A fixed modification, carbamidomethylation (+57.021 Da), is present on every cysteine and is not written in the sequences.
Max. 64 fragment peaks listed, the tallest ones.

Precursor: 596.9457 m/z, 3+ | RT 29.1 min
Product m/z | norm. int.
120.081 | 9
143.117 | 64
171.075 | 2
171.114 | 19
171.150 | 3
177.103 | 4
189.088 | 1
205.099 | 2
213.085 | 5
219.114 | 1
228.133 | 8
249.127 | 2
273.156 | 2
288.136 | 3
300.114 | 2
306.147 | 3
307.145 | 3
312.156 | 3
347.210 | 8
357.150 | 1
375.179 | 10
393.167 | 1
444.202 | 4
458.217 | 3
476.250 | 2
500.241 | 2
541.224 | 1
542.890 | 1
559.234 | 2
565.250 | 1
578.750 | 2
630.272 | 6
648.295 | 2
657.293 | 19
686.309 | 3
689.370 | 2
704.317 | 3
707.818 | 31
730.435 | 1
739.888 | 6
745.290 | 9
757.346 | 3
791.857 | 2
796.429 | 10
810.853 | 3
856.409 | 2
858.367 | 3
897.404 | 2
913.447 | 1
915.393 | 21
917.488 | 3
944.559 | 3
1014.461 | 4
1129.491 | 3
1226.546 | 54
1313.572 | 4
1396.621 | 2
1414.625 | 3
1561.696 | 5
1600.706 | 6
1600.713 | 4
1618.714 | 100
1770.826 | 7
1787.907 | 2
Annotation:
307.145  y2
444.202  y3
559.234  y4
630.272  y5
745.290  y6
858.367  y7
915.393  y8
1014.461  y9
1129.491  y10
565.250  y10^2+
1226.546  y11
1313.572  y12
657.293  y12^2+
1414.625  y13
707.818  y13^2+
1561.696  y14
1618.714  y15
171.114  b2
228.133  b3
476.250  b5
541.224  y4-18
648.295  y12-18^2+
1396.621  y13-18
1600.706  y15-18
757.346  b8-18
856.409  b9-18
913.447  b10-18
143.117  a2
171.075  int. TS-18
177.103  int. GF-28
189.088  int. TS
205.099  int. GF
213.085  int. PD
312.156  int. PDV
120.081  imm. F
Possible identities:
- GIGFTSPDVGLDADHCK (0.99)
Modifications: only the fixed ones
Chemical formula: C76H117N21O27S
Calculated monoisotopic mass: 1787.8148 Da
Share of listed intensity explained: 81%
Bond coverage: 14 of 16
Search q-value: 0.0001
Observed mass: 1787.815 Da

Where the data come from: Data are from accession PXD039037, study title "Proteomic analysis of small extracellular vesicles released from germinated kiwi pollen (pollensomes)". The sample derives from Actinidia chinensis. Extracellular vesicles (pollensomes) were isolated from the medium of kiwi pollen germinated in vitro and profiled by proteomics. The aim was to characterise the vesicle proteome and its markers such as ALIX homolog. The proteins underwent trypsin digestion. The instrument in this experiment was TripleTOF 6600.